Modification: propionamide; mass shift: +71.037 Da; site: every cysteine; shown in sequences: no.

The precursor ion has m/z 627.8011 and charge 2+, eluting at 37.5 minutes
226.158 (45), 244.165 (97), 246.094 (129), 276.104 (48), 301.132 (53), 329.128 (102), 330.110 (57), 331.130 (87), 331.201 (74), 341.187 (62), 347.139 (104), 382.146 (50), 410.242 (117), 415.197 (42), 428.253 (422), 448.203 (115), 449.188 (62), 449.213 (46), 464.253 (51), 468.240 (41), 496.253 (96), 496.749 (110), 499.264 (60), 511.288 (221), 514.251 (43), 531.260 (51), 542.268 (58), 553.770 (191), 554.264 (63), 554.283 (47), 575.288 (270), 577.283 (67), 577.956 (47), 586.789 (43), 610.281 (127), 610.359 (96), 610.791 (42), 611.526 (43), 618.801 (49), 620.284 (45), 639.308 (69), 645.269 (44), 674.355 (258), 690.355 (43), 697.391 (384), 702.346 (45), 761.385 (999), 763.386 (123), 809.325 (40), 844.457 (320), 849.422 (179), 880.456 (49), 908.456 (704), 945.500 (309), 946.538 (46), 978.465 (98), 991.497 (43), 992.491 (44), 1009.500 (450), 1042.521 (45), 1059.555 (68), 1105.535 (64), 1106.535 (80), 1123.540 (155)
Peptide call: MNTFSVM(+15.99)PSPK [near certain]
Formula: C54H87N13O17S2
Mass error: +7.3 ppm
Matched intensity: 74%
Bond coverage: 9 of 10
Cleavage: one end was not made by the enzyme
Residues whose order the peaks leave open: P10-K11
Explained peaks: 244.17: y2 | 246.09: b2 | 329.13: b3-H2O | 330.11: b3-NH3 | 331.20: y3 | 347.14: b3 | 410.24: y4-H2O | 428.25: y4 | 496.25: y9-H2O++ | 496.75: y9-NH3++ | 511.29: y5-CH4SO | 553.77: y10-NH3++ | 575.29: y5 | 610.36: y6-CH4SO | 618.80: parent-H2O++ | 674.36: y6 | 697.39: y7-CH4SO | 761.39: y7 | 809.33: b7-H2O | 844.46: y8-CH4SO | 908.46: y8 | 945.50: y9-CH4SO | 991.50: y9-H2O | 992.49: y9-NH3 | 1009.50: y9 | 1059.56: y10-CH4SO | 1105.54: y10-H2O | 1106.54: y10-NH3 | 1123.54: y10

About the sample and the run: The sample is from Homo sapiens. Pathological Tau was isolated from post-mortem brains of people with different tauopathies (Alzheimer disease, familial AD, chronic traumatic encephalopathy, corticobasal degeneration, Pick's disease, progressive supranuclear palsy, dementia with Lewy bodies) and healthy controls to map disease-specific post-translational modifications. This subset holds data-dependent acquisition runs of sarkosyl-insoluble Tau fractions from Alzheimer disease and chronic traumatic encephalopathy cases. Conditions of this sample: material: cerebral cortex; clinical group: Alzheimer disease; extract: sarkosyl-insoluble fraction. Protein cleavage by trypsin. MS instrument: timsTOF Pro.